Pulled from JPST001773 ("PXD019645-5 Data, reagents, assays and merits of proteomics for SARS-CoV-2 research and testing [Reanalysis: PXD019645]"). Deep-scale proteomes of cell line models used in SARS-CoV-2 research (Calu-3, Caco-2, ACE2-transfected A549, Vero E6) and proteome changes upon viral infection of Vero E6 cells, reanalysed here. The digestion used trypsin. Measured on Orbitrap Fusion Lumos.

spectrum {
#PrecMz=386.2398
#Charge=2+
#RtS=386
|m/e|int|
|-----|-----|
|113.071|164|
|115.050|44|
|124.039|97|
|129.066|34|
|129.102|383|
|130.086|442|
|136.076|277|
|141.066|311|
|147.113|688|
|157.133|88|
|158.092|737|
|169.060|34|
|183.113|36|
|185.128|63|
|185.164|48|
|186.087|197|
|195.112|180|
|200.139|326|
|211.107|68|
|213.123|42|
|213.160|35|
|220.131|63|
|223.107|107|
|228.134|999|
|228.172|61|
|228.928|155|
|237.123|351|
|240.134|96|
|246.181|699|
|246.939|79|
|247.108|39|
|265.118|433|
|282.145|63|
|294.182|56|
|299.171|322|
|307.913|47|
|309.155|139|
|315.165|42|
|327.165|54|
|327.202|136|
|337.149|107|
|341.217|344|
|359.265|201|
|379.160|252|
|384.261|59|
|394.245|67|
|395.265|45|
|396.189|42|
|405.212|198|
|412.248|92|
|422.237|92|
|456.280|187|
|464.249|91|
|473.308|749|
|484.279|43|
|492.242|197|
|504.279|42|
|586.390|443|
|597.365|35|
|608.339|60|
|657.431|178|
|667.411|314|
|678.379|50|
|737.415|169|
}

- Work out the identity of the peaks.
  147.113	y1 +K
246.181	y2 +V
359.265	y3 +I
473.308	y4 +N
586.390	y5 +L
657.431	y6 +A
186.087	b2 +NA
299.171	b3 +L
129.102	y1-H2O
130.086	y1-NH3
228.172	y2-H2O
456.280	y4-NH3
169.060	b2-NH3
282.145	b3-NH3
396.189	b4-NH3
608.339	b6-NH3
158.092	a2
157.133	AL-CO internal
185.128	AL internal
185.164	IV-CO internal
200.139	LN-CO internal
213.160	IV internal
228.134	LN internal
327.202	NIV internal
341.217	LNI internal

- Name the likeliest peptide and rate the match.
  1. NALNIVK 99%

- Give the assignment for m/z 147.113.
  m/z 147.113: y1, the last residue (K), charge 1+.

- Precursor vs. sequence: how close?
  Expected m/z 386.2398; deviation 0.0 ppm.

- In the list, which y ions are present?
  y1, y2, y3, y4, y5 and y6.

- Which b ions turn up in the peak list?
  b2 and b3.